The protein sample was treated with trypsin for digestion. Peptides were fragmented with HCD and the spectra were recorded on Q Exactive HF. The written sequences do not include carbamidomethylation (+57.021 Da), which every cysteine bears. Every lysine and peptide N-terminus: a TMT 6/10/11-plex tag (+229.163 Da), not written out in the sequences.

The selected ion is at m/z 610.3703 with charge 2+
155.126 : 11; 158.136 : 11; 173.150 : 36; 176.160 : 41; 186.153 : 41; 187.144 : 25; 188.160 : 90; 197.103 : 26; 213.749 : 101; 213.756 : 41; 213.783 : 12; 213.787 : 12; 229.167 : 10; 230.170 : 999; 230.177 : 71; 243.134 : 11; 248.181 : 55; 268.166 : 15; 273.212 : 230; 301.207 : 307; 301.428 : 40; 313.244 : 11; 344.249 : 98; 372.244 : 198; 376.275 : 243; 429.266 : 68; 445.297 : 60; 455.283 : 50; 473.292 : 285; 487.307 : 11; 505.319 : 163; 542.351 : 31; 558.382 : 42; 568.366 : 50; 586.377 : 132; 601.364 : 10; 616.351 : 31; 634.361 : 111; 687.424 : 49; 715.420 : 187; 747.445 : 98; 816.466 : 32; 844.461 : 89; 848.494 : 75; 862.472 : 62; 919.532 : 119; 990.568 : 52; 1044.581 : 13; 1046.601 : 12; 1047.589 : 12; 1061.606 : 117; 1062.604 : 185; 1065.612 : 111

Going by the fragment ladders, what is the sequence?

The neutral mass calculated from the precursor m/z 610.3703 and charge 2+ is 1218.726 Da.

In the y series, reading runs from the C-terminus and begins at water plus a proton (19.018):
y1 376.275: +357.257 = K(+229.16)
y2 505.319: +129.044 = E
y3 634.361: +129.042 = E
y4 747.445: +113.084 = L/I
y5 848.494: +101.049 = T
y6 919.532: +71.038 = A
From the final y ion to the full peptide (MH+): 300.20 = A with the terminal +229.16

b ladder from the N-terminus, baseline proton = 1.007:
b1 301.207: +300.200 = A with the terminal +229.16
b2 372.244: +71.037 = A
b3 473.292: +101.048 = T
b4 586.377: +113.085 = L/I
b5 715.420: +129.043 = E
b6 844.461: +129.041 = E
Step from the last b ion to MH+ less water: 357.26 = K(+229.16)

Match = AATLEEK, mass (calc.) = 1218.723 Da. The ladders do not distinguish L from I.

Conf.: 99%
Explained peaks: 230.170: tag ion, 243.134: int. LE, 273.212: a1, 301.207: b1, 344.249: a2, 372.244: b2, 376.275: y1, 445.297: a3, 455.283: b3-18, 473.292: b3, 487.307: y2-18, 505.319: y2, 558.382: a4, 568.366: b4-18, 586.377: b4, 601.364: precursor-18^2, 616.351: y3-18, 634.361: y3, 687.424: a5, 715.420: b5, 747.445: y4, 816.466: a6, 844.461: b6, 848.494: y5, 919.532: y6